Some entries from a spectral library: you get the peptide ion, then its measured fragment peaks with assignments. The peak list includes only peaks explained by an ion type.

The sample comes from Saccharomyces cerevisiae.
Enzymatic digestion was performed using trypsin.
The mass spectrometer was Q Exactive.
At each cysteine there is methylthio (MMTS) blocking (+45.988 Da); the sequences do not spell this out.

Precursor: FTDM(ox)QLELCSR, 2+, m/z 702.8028
101.071 159 "imm. Q"
102.055 65 "imm. E"
120.081 1000 "imm. F"
175.118 204 "y1"
221.127 210 "a2"
249.121 82 "b2"
364.149 67 "b3"
391.128 62 "internal-DM(ox)Q"
411.147 192 "y3"
524.234 283 "y4"
653.275 398 "y5"
766.357 361 "y6"
894.425 137 "y7"
1092.473 220 "y9-CH4SO"
Probability correct: 0.99

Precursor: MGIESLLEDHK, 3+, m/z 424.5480
102.055 289 "imm. E"
104.053 1000 "imm. M"
110.071 492 "imm. H"
129.102 526 "y1-H2O"
130.086 178 "y1-NH3"
147.112 392 "y1"
189.068 85 "b2"
266.160 236 "y2-H2O"
284.173 521 "y2"
382.136 132 "internal-EDH"
387.186 133 "internal-GIES"
399.197 180 "y3"
431.195 57 "b4"
476.739 64 "y8-H2O(2+)"
495.217 66 "internal-LEDH"
510.229 88 "y4-H2O"
528.241 434 "y4"
623.316 145 "y5-H2O"
641.324 621 "y5"
754.403 70 "y6"
841.440 318 "y7"
952.466 129 "y8-H2O"
970.477 214 "y8"
Probability correct: 0.99

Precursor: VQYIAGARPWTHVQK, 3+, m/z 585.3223
129.102 530 "y1-H2O"
130.086 178 "y1-NH3"
136.075 613 "imm. Y"
147.113 342 "y1"
157.133 81 "internal-IA-CO"
185.128 57 "internal-IA"
211.107 436 "b2-NH3"
228.134 1000 "b2"
249.159 388 "internal-YI-CO"
257.161 344 "y2-H2O"
258.144 573 "y2-NH3"
275.171 344 "y2"
277.154 186 "internal-YI"
374.239 228 "y3"
391.196 225 "b3"
511.301 66 "y4"
557.303 215 "b5-H2O"
558.294 54 "b5-NH3"
563.301 59 "b10-NH3(2+)"
590.318 87 "y10(2+)"
612.349 63 "y5"
615.322 84 "b6-NH3"
625.843 353 "y11(2+)"
682.385 335 "y12(2+)"
690.862 72 "b12(2+)"
763.913 458 "y13(2+)"
827.945 59 "y14(2+)"
859.493 63 "b8"
895.482 77 "y7"
1179.624 58 "y10"
1226.655 52 "b11-NH3"
1250.669 212 "y11"
Probability correct: 0.99

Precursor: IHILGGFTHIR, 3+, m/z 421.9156
110.071 1000 "imm. H"
120.081 827 "imm. F"
175.119 327 "y1"
213.134 105 "y3(2+)"
223.155 382 "a2"
251.150 749 "b2"
255.144 84 "y4-NH3(2+)"
263.658 81 "y4(2+)"
288.202 202 "y2"
364.234 127 "b3"
384.221 117 "y10(3+)"
394.214 122 "y7(2+)"
425.260 333 "y3"
450.755 124 "y8(2+)"
526.307 230 "y4"
591.360 50 "b6"
787.420 739 "y7"
900.498 252 "y8"
Probability correct: 0.99

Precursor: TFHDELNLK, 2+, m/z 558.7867
84.045 143 "imm. E-H2O"
84.081 612 "imm. K-NH3"
86.097 741 "imm. L/I"
102.055 80 "imm. E"
110.071 326 "imm. H"
120.081 792 "imm. F"
129.102 1000 "y1-H2O"
130.086 162 "y1-NH3"
147.112 296 "y1"
221.127 262 "a2"
386.182 47 "b3"
434.730 292 "y7(2+)"
731.392 170 "y6"
743.339 55 "b6"
857.375 48 "b7"
868.453 60 "y7"
Probability correct: 0.99